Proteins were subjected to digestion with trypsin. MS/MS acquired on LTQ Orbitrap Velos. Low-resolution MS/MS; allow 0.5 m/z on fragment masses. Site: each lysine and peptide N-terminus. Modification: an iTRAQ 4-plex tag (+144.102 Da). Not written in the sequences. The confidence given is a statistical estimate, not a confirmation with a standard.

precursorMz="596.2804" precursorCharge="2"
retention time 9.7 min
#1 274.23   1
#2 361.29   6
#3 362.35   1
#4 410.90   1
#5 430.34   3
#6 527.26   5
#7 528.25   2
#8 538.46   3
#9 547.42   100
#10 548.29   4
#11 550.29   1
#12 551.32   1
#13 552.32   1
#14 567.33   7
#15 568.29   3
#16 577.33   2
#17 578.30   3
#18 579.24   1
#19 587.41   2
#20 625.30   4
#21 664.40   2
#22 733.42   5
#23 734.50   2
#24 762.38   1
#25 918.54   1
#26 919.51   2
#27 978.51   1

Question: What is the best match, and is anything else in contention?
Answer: ERHPS(ph)WR (confident, 99%)

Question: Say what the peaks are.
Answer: precursor-H3PO4++ 547.42, b3 567.33, y2 361.29, b5-H3PO4 733.42, y4-H3PO4 527.26, y4 625.30, b3 iso1 568.29, b5-H3PO4 iso1 734.50, b6-H3PO4 919.51, y2 iso1 362.35

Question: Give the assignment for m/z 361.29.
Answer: Peak at m/z 361.29, assigned y2: the last 2 residues (WR), charge 1+.